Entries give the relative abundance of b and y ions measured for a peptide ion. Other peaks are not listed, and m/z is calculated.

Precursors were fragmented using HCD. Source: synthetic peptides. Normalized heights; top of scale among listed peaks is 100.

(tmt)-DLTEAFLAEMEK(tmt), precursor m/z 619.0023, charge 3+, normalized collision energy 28
(1219.641 | 7) "b(9)"
(1090.598 | 8) "b(8)"
(1019.561 | 23) "b(7)"
(906.477 | 100) "b(6)"
(836.439 | 42) "y(5)"
(765.401 | 42) "y(4)"
(759.409 | 66) "b(5)"
(688.371 | 12) "b(4)"
(636.359 | 71) "y(3)"
(505.318 | 80) "y(2)"
(475.265 | 6) "y(6)(2+)"
(376.276 | 78) "y(1)"
(318.683 | 9) "y(3)(2+)"

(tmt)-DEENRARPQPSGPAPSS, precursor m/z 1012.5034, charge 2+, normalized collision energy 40
(1151.580 | 18) "y(12)"
(959.982 | 9) "b(16)(2+)"
(924.442 | 18) "y(10)"
(916.466 | 15) "b(15)(2+)"
(873.426 | 10) "b(5)"
(867.940 | 8) "b(14)(2+)"
(840.408 | 100) "y(16)(2+)"
(832.421 | 12) "b(13)(2+)"
(783.895 | 12) "b(12)(2+)"
(775.887 | 33) "y(15)(2+)"
(755.384 | 6) "b(11)(2+)"
(717.325 | 10) "b(4)"
(711.868 | 19) "b(10)(2+)"
(711.366 | 39) "y(14)(2+)"
(699.331 | 33) "y(8)"
(663.342 | 6) "b(9)(2+)"
(603.282 | 19) "b(3)"
(515.246 | 10) "y(6)"
(474.240 | 20) "b(2)"
(345.197 | 39) "b(1)"
(290.135 | 95) "y(3)"
(193.082 | 8) "y(2)"

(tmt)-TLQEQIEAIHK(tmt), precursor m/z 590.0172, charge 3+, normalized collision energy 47
(1071.588 | 5) "b(7)"
(942.546 | 5) "b(6)"
(829.462 | 40) "b(5)"
(826.498 | 6) "y(5)"
(719.417 | 3) "y(10)(2+)"
(701.403 | 53) "b(4)"
(697.456 | 6) "y(4)"
(626.419 | 10) "y(3)"
(572.361 | 66) "b(3)"
(513.335 | 57) "y(2)"
(444.302 | 68) "b(2)"
(376.276 | 100) "y(1)"
(331.218 | 38) "b(1)"
(313.713 | 1) "y(3)(2+)"
(257.171 | 41) "y(2)(2+)"

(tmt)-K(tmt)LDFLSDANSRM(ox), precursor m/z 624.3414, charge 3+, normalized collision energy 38
(1056.478 | 1) "y(9)"
(815.539 | 2) "b(3)"
(796.325 | 1) "y(7)"
(775.435 | 5) "b(10)(2+)"
(731.919 | 6) "b(9)(2+)"
(674.897 | 8) "b(8)(2+)"
(639.379 | 29) "b(7)(2+)"
(594.266 | 3) "y(5)"
(587.428 | 2) "b(1)"
(581.865 | 5) "b(6)(2+)"
(538.349 | 9) "b(5)(2+)"
(481.807 | 13) "b(4)(2+)"
(408.273 | 100) "b(3)(2+)"
(350.760 | 4) "b(2)(2+)"
(294.218 | 8) "b(1)(2+)"
(166.053 | 4) "y(1)"

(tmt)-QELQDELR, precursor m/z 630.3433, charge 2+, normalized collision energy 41
(972.484 | 28) "b(6)"
(902.458 | 14) "y(7)"
(843.441 | 75) "b(5)"
(773.415 | 22) "y(6)"
(728.414 | 21) "b(4)"
(660.331 | 6) "y(5)"
(600.355 | 45) "b(3)"
(532.273 | 8) "y(4)"
(487.271 | 83) "b(2)"
(417.246 | 71) "y(3)"
(358.229 | 43) "b(1)"
(288.203 | 100) "y(2)"
(175.119 | 95) "y(1)"

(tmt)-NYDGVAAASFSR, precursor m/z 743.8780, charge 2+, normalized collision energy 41
(1143.543 | 10) "y(11)"
(1078.537 | 6) "b(9)"
(991.505 | 11) "b(8)"
(980.480 | 11) "y(10)"
(920.468 | 29) "b(7)"
(865.453 | 100) "y(9)"
(849.430 | 54) "b(6)"
(808.431 | 5) "y(8)"
(778.393 | 68) "b(5)"
(709.363 | 16) "y(7)"
(679.325 | 76) "b(4)"
(638.326 | 11) "y(6)"
(622.303 | 68) "b(3)"
(567.289 | 10) "y(5)"
(507.276 | 15) "b(2)"
(496.251 | 11) "y(4)"
(409.219 | 9) "y(3)"
(344.213 | 65) "b(1)"
(262.151 | 14) "y(2)"
(175.119 | 67) "y(1)"

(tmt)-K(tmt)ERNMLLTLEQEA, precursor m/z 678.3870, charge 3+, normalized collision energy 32
(972.553 | 2) "b(12)(2+)"
(908.032 | 28) "b(11)(2+)"
(844.003 | 100) "b(10)(2+)"
(779.481 | 52) "b(9)(2+)"
(722.939 | 72) "b(8)(2+)"
(716.471 | 2) "b(2)"
(672.415 | 34) "b(7)(2+)"
(615.873 | 19) "b(6)(2+)"
(587.428 | 3) "b(1)"
(559.331 | 5) "b(5)(2+)"
(493.811 | 2) "b(4)(2+)"
(476.199 | 1) "y(4)"
(436.790 | 1) "b(3)(2+)"
(347.156 | 5) "y(3)"
(294.218 | 2) "b(1)(2+)"
(219.098 | 6) "y(2)"

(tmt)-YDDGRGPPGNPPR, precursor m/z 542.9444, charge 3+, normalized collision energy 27
(791.416 | 6) "y(8)"
(734.394 | 3) "y(7)"
(726.857 | 2) "b(12)(2+)"
(678.331 | 1) "b(11)(2+)"
(637.342 | 4) "y(6)"
(629.804 | 10) "b(10)(2+)"
(623.287 | 46) "b(3)"
(617.800 | 2) "y(12)(2+)"
(560.286 | 17) "y(11)(2+)"
(508.260 | 10) "b(2)"
(502.773 | 100) "y(10)(2+)"
(447.219 | 4) "b(6)(2+)"
(418.709 | 9) "b(5)(2+)"
(396.212 | 1) "y(8)(2+)"
(393.234 | 1) "b(1)"
(369.224 | 3) "y(3)"
(367.701 | 3) "y(7)(2+)"
(175.119 | 2) "y(1)"

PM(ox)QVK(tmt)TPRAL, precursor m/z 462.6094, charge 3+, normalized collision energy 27
(644.884 | 58) "y(9)(2+)"
(571.366 | 100) "y(8)(2+)"
(557.341 | 9) "y(5)"
(507.337 | 25) "y(7)(2+)"
(472.222 | 4) "b(4)"
(465.768 | 5) "b(6)(2+)"
(457.803 | 28) "y(6)(2+)"
(456.293 | 13) "y(4)"
(415.244 | 8) "b(5)(2+)"
(373.154 | 4) "b(3)"
(245.095 | 21) "b(2)"
(132.102 | 4) "y(1)"